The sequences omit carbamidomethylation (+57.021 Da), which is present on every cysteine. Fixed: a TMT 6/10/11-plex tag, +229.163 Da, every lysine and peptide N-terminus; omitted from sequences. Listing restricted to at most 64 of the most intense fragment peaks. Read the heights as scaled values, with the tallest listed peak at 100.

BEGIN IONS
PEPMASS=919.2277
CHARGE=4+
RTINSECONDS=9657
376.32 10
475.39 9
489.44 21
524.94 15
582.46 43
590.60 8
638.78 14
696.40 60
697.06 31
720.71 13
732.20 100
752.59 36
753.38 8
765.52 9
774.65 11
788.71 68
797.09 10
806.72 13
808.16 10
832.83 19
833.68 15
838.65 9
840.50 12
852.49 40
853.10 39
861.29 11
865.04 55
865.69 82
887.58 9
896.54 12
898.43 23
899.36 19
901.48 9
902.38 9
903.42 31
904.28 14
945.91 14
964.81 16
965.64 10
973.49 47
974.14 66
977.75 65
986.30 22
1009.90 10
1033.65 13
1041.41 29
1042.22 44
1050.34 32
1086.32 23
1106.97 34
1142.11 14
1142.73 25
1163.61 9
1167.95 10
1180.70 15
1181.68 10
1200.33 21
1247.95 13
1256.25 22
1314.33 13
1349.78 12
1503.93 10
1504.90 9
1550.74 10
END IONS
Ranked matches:
* EHSSLGHADLDALQQNPQPLIFHMEM[+15.9949]LK: leaning, 75%
* EHSSLGHADLDALQQNPQPLIFHM[+15.9949]EMLK: doubtful, 20%
Protein: AH receptor-interacting protein (AIP, O00170)
Location: 129-156
Neutral mass: 3672.882 Da
Fragment matches under the best match:
376.32,y1
489.44,y2 or b7(2+)
524.94,b8(2+)
582.46,b9(2+)
638.78,b10(2+)
696.40,b11(2+)
752.59,y10(2+)
765.52,y4
788.71,b13(2+)
840.50,b6
852.49,b14(2+)
865.04,y12(2+)
896.54,y5
973.49,b16(2+)
986.30,y14(2+)
1033.65,y6
1050.34,y15(2+)
1086.32,b18(2+)
1106.97,y16(2+)
1142.11,y17(2+)
1163.61,b9
1180.70,y7
1181.68,y7 iso1
1247.95,b21(2+) or y19-17(2+)
1256.25,y19(2+)
1503.93,y10
1504.90,y10 iso1

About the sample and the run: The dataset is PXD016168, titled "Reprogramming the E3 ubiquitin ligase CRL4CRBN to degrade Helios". This sample is of Homo sapiens origin. Conditions of this sample: run type: fraction series; strain: Jurkat; material: cells; health: T-cell acute lymphoblastic leukemia cell line; time: 4 hours; tmt channels: vehicle (DMSO) x3, ALV1 1 µM, ALV2 1 µM; fraction: 15. enzyme=trypsin. MS/MS on Orbitrap Fusion Lumos, fragmentation by CID. Fragment m/z values are accurate only to about 0.5.